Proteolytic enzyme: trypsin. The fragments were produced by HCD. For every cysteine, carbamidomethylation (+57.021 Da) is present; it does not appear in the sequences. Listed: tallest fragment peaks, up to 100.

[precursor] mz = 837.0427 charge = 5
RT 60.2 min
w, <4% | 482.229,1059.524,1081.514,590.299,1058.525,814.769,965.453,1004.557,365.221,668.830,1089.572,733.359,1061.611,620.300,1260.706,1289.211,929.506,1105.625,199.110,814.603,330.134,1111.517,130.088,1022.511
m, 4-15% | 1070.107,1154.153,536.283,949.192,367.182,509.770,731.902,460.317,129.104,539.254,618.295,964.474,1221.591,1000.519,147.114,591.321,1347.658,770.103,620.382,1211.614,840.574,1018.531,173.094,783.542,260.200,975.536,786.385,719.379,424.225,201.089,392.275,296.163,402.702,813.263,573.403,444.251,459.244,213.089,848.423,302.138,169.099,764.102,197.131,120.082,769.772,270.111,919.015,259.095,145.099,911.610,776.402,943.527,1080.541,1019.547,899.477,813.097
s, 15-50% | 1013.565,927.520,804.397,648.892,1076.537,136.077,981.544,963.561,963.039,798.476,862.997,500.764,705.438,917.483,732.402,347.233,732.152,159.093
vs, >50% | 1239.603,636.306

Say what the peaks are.
| m/z | ion |
|---|---|
| 120.08 | imm. F |
| 129.10 | y1-H2O |
| 130.09 | y1-NH3 |
| 136.08 | imm. Y |
| 145.10 | internal TA-CO |
| 147.11 | y1 |
| 159.09 | imm. W |
| 169.10 | internal PA |
| 173.09 | internal TA |
| 199.11 | b2-NH3 |
| 201.09 | internal AE |
| 213.09 | internal PD |
| 259.10 | internal EE |
| 260.20 | y2 |
| 270.11 | internal GPD |
| 296.16 | b5^2 |
| 302.14 | internal TAE |
| 330.13 | internal AEE |
| 347.23 | y3 |
| 392.28 | y7^2 |
| 424.23 | internal PPTAG |
| 444.25 | b4 |
| 460.32 | y4 |
| 482.23 | b8^2 |
| 539.25 | internal PTAGPD |
| 573.40 | y5 |
| 591.32 | b5 |
| 620.30 | b10^2 |
| 620.38 | y12^2 |
| 648.89 | y13^2 |
| 668.83 | b11^2 |
| 705.44 | y14^2 |
| 719.38 | b6 |
| 769.77 | y22^3 |
| 770.10 | y22^3 isotope |
| 783.54 | y7 |
| 798.48 | y15^2 |
| 848.42 | b7 |
| 863.00 | y16^2 |
| 911.61 | y9 |
| 919.02 | y17-NH3^2 |
| 927.52 | y17^2 |
| 949.19 | y28^3 |
| 963.04 | y18^2 |
| 981.54 | y29^3 |
| 1004.56 | y19-H2O^2 |
| 1013.57 | y19^2 |
| 1058.53 | b9-H2O |
| 1059.52 | b9-H2O isotope |
| 1070.11 | y20^2 |
| 1076.54 | b9 |
| 1105.63 | y21^2 |
| 1154.15 | y22^2 |
| 1211.61 | a10 |
| 1221.59 | b10-H2O |
| 1239.60 | b10 |

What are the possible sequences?
KSDLFQEDLYPPTAGPDPALTAEEWLGGRDAGPLLISLK
Reliability: confident

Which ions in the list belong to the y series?
y1, y2, y3, y4, y5, y7, y9, y12, y13, y14, y15, y16, y17, y18, y19, y20, y21, y22, y28 and y29.

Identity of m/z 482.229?
The ion at m/z 482.229 is b8^2, corresponding to the first 8 residues (KSDLFQED), charge 2+.